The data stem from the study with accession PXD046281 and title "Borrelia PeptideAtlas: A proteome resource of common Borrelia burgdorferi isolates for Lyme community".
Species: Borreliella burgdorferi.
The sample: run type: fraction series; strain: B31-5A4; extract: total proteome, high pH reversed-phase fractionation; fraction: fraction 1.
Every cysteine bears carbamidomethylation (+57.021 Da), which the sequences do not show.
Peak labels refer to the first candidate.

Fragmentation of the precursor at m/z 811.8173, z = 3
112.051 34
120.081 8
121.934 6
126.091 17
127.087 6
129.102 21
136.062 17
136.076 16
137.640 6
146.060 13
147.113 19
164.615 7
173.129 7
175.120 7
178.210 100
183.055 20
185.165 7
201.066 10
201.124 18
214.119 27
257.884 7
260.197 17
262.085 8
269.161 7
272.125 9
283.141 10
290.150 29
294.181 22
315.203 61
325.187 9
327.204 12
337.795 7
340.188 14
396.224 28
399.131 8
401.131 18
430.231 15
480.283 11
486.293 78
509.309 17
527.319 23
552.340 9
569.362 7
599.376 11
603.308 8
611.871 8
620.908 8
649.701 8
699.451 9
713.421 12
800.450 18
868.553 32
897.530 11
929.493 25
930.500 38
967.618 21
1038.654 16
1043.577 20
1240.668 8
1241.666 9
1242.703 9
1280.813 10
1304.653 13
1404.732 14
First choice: none found